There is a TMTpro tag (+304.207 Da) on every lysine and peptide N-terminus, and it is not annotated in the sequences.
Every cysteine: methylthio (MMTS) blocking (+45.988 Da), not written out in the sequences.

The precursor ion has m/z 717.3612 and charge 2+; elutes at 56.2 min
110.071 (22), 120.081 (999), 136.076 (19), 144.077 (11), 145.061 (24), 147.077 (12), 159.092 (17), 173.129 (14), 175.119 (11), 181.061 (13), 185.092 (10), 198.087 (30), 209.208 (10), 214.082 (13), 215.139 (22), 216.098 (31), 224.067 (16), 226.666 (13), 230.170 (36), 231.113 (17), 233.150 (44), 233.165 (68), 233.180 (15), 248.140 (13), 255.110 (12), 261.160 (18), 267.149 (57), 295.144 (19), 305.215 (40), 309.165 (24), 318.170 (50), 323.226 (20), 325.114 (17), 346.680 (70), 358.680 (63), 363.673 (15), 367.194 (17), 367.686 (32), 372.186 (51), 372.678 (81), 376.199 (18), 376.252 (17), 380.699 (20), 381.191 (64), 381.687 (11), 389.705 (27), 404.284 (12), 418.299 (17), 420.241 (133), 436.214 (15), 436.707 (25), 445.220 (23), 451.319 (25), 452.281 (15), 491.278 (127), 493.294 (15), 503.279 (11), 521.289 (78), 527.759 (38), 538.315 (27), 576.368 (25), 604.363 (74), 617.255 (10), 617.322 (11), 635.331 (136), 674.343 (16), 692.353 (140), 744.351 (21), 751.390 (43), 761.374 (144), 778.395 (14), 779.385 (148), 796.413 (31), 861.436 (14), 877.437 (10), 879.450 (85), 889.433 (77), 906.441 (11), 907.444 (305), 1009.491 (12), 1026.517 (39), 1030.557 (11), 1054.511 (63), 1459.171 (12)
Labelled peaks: 233.150: y2, 420.241: b1, 521.289: b2, 635.331: b3, 692.353: b4, 779.385: b5, 907.444: b6, 1054.511: b7, 215.139: y2-H2O, 503.279: b2-H2O, 617.322: b3-H2O, 674.343: b4-H2O, 761.374: b5-H2O, 889.433: b6-H2O, 493.294: a2, 751.390: a5, 879.450: a6, 1026.517: a7, 145.061: int. GS, 198.087: int. TN-H2O, 216.098: int. TN, 233.165: int. FI-CO, 261.160: int. FI, 267.149: int. FF-CO, 295.144: int. FF, 120.081: imm F, 305.215: cleaved tag
Leading candidate: DTNGSQFFIT (0.99)
Precursor mass error: -5.6 ppm | Intensity explained: 66% | Order not fixed by the main ion series: I9-T10

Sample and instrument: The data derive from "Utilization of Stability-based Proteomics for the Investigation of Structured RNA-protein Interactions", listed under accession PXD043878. Organism of origin: Homo sapiens. Sample conditions: strain: LNCaP; material: nuclear lysate. The proteins underwent trypsin digestion. Mass spectrometer: Orbitrap Exploris 480. Fragmentation method: HCD.